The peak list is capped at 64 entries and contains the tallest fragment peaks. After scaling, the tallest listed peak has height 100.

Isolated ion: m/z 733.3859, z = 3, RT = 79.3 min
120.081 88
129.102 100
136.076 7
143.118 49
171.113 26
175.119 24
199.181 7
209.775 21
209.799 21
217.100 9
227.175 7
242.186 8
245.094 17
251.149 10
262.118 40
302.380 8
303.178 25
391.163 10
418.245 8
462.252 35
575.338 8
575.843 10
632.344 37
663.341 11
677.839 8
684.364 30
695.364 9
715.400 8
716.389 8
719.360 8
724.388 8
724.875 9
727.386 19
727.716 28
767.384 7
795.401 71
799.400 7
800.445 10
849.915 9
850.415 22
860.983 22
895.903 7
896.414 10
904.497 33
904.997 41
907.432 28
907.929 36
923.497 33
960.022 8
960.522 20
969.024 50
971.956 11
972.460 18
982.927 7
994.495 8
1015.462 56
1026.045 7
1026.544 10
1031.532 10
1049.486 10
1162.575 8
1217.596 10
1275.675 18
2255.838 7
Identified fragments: {"120.081": "imm(F)", "136.076": "imm(Y)", "175.119": "y1", "199.181": "int LL-CO", "227.175": "int LL", "242.186": "int KL", "245.094": "b2-NH3", "262.118": "b2", "303.178": "y2", "391.163": "b3", "462.252": "y7²⁺", "575.338": "y9²⁺", "575.843": "y9²⁺ iso1", "632.344": "y5", "684.364": "y17³⁺", "727.386": "prec-H2O³⁺", "727.716": "prec-NH3³⁺", "795.401": "y6", "860.983": "y14²⁺", "904.497": "y15²⁺", "904.997": "y15²⁺ iso1", "923.497": "y7", "960.022": "y16-H2O²⁺", "960.522": "y16-NH3²⁺", "969.024": "y16²⁺", "1026.045": "y17²⁺", "1026.544": "y17²⁺ iso1", "1049.486": "b9", "1162.575": "b10", "1275.675": "b11"}
Peptide: FNESSQKLDLLKYSLEQR
Reliability: 99%
Close rivals: none
Elemental formula: C97H156N26O32
Monoisotopic mass: 2197.1379 Da
From protein: Serine/threonine-protein kinase N2 (PKN2, Q16513)
Measured neutral mass: 2197.136 Da

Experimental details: The sample is from Homo sapiens. Sample conditions: material: cultured breast cancer cells. Digestion: trypsin. Ions fragmented via HCD.